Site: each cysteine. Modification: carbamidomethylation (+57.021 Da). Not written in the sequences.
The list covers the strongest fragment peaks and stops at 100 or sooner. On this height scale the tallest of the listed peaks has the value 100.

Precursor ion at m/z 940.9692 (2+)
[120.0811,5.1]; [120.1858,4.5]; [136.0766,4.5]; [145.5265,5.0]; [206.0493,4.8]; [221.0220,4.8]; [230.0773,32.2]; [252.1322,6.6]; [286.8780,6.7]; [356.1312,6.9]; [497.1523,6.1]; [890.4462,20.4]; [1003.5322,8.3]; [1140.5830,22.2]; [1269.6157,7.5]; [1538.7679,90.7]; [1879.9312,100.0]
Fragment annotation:
1538.7679 y13
230.0773 b2
1140.5830 y9
890.4462 y7
1003.5322 y8
1269.6157 y10
Possible peptides:
1. DNLPATEHLCNLLSQR	highly likely
Modifications: only the fixed ones
Molecular formula: C78H129N25O27S
Calculated mass: 1879.9210 Da
Mass error: +1.5 ppm
Backbone bonds with an ion: 6 of 15
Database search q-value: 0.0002
Precursor neutral mass: 1879.924 Da

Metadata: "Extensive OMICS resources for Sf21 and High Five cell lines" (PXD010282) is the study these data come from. Organisms in this study: Spodoptera frugiperda and Trichoplusia ni. Conditions of this sample: strain: High Five; material: cells; extract: tryptic peptides, high pH reversed-phase prefractionated; method: MaxQuant Andromeda peak list, HCD FTMS. Proteins were digested with trypsin. Note that fragments of known charge are reported as if singly charged.